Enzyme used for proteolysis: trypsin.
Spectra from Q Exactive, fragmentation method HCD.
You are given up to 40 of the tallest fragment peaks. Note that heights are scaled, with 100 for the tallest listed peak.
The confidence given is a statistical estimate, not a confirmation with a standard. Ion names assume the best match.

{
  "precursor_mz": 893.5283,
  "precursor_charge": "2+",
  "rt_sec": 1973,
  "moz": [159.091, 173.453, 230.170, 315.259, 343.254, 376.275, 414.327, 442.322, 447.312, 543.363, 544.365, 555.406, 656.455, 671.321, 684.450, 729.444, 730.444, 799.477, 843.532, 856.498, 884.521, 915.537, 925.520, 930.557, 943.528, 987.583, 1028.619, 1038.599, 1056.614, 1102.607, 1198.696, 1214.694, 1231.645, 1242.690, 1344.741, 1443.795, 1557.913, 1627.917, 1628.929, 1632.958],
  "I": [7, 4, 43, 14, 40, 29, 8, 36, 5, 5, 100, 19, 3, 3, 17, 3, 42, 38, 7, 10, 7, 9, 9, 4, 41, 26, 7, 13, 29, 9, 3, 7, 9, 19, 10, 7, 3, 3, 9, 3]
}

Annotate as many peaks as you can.
y1	376.275
y2	447.312
y3	544.365
y4	730.444
y5	843.532
y6	930.557
y7	987.583
y8	1102.607
y9	1231.645
y10	1344.741
y11	1443.795
b1	343.254
b2	442.322
b3	555.406
b4	684.450
b5	799.477
b6	856.498
b7	943.528
b8	1056.614
b9	1242.690
b7-18	925.520
b8-18	1038.599
a1	315.259
a2	414.327
a4	656.455
a7	915.537
a8	1028.619
a9	1214.694
p-18^2+	884.521
imm(W)	159.091
whole tag	230.170

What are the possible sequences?
[+229.1629]-LVLEDGSIWPAK[+229.1629] (99%)

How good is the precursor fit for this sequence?
m/z (calc) = 893.5294; error = -1.2 ppm.

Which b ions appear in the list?
b1, b2, b3, b4, b5, b6, b7, b8 and b9.